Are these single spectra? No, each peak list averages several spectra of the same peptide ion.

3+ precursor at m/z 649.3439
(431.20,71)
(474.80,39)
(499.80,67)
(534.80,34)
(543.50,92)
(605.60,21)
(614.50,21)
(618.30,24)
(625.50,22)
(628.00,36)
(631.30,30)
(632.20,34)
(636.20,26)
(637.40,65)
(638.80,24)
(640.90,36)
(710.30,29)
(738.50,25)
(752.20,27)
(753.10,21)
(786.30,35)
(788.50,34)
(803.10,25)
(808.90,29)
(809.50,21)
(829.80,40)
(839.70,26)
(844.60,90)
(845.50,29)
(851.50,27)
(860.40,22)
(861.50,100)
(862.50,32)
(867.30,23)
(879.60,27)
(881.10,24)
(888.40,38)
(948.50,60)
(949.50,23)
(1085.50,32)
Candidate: HLPELFNFSPFELSIR
Probability correct: 90%
Also possible: nothing close
PTMs: none | Share of listed intensity explained: 43% | Cleavages seen: 6 of 15 | Protein: Protein kinase gsk3 (gsk3, Q10452) | Organism: Schizosaccharomyces pombe
Peaks accounted for: 431.20 y7²⁺ | 474.80 y8²⁺ | 499.80 b8²⁺ | 543.50 b9²⁺ | 605.60 y10²⁺ | 786.30 b13²⁺ | 829.80 b14²⁺ | 851.50 b7 | 861.50 y7 | 862.50 y7 13C | 948.50 y8 | 949.50 y8 13C | 1085.50 b9

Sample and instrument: In terms of species, the sample is from Schizosaccharomyces pombe. Fragmented using CID. The fragment scans are low resolution (about ±0.5 m/z).